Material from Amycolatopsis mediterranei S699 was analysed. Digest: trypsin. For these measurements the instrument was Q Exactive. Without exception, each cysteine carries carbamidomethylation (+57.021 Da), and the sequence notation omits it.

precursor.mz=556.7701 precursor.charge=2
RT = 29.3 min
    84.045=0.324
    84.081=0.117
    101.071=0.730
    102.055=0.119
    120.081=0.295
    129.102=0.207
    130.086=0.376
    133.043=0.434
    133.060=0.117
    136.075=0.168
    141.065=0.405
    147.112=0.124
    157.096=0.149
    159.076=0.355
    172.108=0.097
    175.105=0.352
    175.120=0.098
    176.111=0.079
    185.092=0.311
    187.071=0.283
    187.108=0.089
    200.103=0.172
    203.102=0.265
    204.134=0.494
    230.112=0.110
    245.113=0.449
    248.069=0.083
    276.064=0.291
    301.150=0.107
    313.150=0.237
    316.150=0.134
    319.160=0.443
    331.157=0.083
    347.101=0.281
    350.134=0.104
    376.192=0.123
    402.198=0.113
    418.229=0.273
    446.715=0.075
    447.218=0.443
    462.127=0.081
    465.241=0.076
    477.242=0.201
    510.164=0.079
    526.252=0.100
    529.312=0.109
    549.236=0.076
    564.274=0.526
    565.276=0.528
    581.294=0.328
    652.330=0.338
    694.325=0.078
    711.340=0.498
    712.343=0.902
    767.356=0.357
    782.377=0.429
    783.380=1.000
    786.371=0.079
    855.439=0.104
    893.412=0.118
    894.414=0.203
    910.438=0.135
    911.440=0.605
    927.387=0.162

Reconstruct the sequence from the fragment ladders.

The precursor is at m/z 556.7701, its charge is 2+, and its neutral mass is 1111.526 Da.

Stepping through the y ions from the C-terminus, beginning from water plus a proton (19.018):
y1 175.120: +156.102 = R
y3 376.192: +201.072 = perhaps N + S (order unknown)
y4 477.242: +101.050 = T
y5 564.274: +87.032 = S
y6 711.340: +147.066 = F
y7 782.377: +71.037 = A
y8 910.438: +128.061 = Q
Last y ion to MH+: 202.09 = perhaps A + M, or T + T (order unknown)

b series | from N-terminus | start H+ (1.007):
b2 203.102: +202.095 = perhaps A + M, or T + T (order unknown)
b3 331.157: +128.055 = Q
b4 402.198: +71.041 = A

Partial sequence: <202.095>QAFST<201.072>R.

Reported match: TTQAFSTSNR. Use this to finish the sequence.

202.095 = TT (calculated 202.095)
201.072 = SN (calculated 201.075)
Peptide mass: 1111.526 Da (calculated).

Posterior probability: 0.99
Identified fragments: 84.05 immonium Q-NH3 | 101.07 immonium Q | 120.08 immonium F | 175.11 a2 | 175.12 y1 | 185.09 b2-H2O | 203.10 b2 | 301.15 int. TQA | 313.15 b3-H2O | 331.16 b3 | 376.19 y3 | 402.20 b4 | 446.72 y8-H2O^2+ | 477.24 y4 | 564.27 y5 | 711.34 y6 | 782.38 y7 | 893.41 y8-NH3 | 910.44 y8